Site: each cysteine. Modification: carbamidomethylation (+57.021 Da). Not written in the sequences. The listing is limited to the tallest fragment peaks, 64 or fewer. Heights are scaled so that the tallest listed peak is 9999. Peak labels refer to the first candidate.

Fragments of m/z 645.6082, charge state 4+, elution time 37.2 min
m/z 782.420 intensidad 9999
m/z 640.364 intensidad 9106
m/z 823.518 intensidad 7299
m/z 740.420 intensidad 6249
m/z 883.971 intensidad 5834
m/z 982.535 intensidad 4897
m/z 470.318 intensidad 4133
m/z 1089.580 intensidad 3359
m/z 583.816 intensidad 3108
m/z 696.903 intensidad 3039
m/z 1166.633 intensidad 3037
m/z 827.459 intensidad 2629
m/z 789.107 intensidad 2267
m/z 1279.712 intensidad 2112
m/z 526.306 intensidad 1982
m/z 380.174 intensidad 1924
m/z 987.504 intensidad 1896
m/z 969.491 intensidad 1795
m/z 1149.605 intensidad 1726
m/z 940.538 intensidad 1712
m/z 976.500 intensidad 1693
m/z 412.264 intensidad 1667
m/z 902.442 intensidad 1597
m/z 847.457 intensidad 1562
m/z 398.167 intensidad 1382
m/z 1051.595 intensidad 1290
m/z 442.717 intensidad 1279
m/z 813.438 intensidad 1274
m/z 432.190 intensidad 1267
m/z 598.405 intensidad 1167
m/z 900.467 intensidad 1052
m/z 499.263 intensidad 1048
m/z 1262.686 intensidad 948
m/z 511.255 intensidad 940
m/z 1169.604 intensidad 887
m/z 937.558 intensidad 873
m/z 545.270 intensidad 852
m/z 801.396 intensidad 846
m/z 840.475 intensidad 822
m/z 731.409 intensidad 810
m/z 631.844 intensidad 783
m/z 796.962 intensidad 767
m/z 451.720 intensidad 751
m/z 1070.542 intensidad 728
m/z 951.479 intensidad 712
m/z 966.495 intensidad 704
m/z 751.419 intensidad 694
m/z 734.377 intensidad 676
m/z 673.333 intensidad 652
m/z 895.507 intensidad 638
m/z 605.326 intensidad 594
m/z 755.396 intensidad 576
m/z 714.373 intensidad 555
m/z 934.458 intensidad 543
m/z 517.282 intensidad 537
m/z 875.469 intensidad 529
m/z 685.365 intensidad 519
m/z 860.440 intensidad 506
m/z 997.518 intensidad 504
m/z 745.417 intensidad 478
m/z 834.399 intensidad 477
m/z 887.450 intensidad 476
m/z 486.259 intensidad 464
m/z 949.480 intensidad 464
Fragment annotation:
412.264	y7(2+)
470.318	y4
486.259	int(LEDK)
526.306	y9(2+)
583.816	y10(2+)
598.405	y5
631.844	y11-17(2+)
640.364	y11(2+)
696.903	y12(2+)
731.409	y13-18(2+)
740.420	y13(2+)
751.419	y20(3+)
789.107	y21(3+)
796.962	y14(2+)
813.438	b7
823.518	y7
827.459	y22(3+)
840.475	y15(2+)
875.469	y16-17(2+)
900.467	b8
937.558	y8
940.538	y17(2+)
969.491	b9-18
987.504	b9
1051.595	y9
1149.605	y10-17
1166.633	y10
1169.604	b11-18
1262.686	y11-17
1279.712	y11
Sequences that fit:
1. VDLEDKISSLSILDNNPQKPVVR, almost certain
Formula: C112H191N31O38
Monoisotopic mass: 2578.3966 Da
Mass error: +2.7 ppm
Matched intensity: 57%
Bonds covered: 16 of 22
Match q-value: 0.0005
Measured neutral mass: 2578.404 Da

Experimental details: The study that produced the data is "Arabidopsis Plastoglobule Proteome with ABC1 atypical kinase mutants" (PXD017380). The origin of the sample is Arabidopsis thaliana. Sample conditions: strain: Col-0; time: 2.5 weeks growth; medium: soil, 16 hour photoperiod. Digestion protease: trypsin. Acquisition instrument: Q Exactive.